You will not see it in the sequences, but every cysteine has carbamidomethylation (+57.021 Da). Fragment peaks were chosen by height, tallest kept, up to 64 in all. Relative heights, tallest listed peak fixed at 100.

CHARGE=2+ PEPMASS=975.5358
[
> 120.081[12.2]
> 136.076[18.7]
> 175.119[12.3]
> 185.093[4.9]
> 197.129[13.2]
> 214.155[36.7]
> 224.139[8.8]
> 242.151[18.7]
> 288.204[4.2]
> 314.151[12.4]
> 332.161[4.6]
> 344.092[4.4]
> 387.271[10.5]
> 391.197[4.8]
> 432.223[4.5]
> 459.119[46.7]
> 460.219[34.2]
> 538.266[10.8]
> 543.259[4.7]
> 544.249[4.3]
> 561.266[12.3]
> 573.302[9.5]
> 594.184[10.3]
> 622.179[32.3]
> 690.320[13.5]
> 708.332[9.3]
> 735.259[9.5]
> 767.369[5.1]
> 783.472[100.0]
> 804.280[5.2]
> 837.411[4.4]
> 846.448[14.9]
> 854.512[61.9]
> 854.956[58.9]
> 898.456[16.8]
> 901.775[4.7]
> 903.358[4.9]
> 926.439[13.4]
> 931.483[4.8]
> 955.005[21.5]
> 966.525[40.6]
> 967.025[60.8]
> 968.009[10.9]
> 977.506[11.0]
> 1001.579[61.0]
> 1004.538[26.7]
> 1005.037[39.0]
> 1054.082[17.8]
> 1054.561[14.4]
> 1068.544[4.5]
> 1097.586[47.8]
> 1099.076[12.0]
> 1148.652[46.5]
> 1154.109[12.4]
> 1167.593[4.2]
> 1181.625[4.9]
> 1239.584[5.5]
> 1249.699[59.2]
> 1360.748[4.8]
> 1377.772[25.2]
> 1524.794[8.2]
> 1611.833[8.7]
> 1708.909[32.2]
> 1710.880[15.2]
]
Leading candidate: QLPSFQTFFAPALDVIR - 99%
PTMs: none | Precursor error: +8.2 ppm | Cleavages seen: 10 of 16 | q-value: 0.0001 | Protein: Endothelial cell-selective adhesion molecule (ESAM, Q96AP7) | Location: 190-206 | Species: Homo sapiens
Peak assignments: 175.119 (y1 +R) | 288.204 (y2 +I) | 387.271 (y3 +V) | 783.472 (y7) | 854.512 (y8 +A) | 1001.579 (y9 +F) | 1148.652 (y10 +F) | 1249.699 (y11 +T) | 1377.772 (y12 +Q) | 1708.909 (y15 +PSF) | 854.956 (y15²⁺) | 242.151 (b2 +QL) | 573.302 (b5 +PSF) | 1167.593 (b10) | 1360.748 (y12-NH3) | 846.448 (y15-NH3²⁺) | 224.139 (b2-H2O) | 214.155 (a2) | 966.525 (precursor-H2O²⁺) | 967.025 (precursor-NH3²⁺) | 185.093 (int(PS)) | 314.151 (int(PSF-H2O)) | 332.161 (int(PSF)) | 460.219 (int(PSFQ)) | 561.266 (int(PSFQT)) | 708.332 (int(PSFQTF)) | 120.081 (imm(F))

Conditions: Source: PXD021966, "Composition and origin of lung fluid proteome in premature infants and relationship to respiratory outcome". Organism of origin: Homo sapiens. Global proteomics of tracheal aspirate and plasma from intubated extremely premature infants with lung injury, to find the composition and origin of lung fluid proteins and candidate biomarkers of later respiratory outcome. This deposit contains tracheal aspirate and plasma runs from different infants. Recorded for this sample: material: tracheal aspirate; clinical group: intubated premature infant with lung injury. Digestion protease: trypsin. The measurements used Q Exactive as the mass spectrometer and HCD for fragmentation.